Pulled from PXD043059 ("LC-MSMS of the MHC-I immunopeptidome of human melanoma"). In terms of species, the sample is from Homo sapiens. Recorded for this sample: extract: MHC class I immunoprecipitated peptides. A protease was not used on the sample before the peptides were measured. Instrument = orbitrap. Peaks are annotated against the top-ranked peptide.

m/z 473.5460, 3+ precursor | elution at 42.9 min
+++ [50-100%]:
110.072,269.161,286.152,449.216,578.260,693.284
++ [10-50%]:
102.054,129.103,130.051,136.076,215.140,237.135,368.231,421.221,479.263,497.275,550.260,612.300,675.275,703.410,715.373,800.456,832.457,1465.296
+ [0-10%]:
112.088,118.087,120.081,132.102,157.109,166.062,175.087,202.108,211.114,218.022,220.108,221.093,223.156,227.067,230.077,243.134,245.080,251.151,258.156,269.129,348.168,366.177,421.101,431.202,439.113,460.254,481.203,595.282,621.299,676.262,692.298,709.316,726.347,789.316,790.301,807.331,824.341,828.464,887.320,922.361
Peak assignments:
132.102  y1
269.161  y2
368.231  y3
497.275  y4
612.300  y5
726.347  y6
286.152  b2
449.216  b3
578.260  b4
693.284  b5
807.331  b6
922.361  b7
251.151  y2-H2O
479.263  y4-H2O
709.316  y6-NH3
824.341  y7-NH3
269.129  b2-NH3
431.202  b3-H2O
675.275  b5-H2O
676.262  b5-NH3
789.316  b6-H2O
790.301  b6-NH3
258.156  a2
421.221  a3
550.260  a4
227.067  internal ED-H2O
230.077  internal DN
237.135  internal VH
245.080  internal ED
348.168  internal EVH-H2O
366.177  internal EVH
481.203  internal DEVH
110.072  imm(H)
112.088  imm(R-NH3)
136.076  imm(Y)
Call: REYEDNDEVHI, probability 0.99
Theoretical neutral mass: 1417.6110 Da; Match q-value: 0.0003; From protein: Cleavage and polyadenylation specificity factor subunit 3 (CPSF3, Q9UKF6); Location: 433-443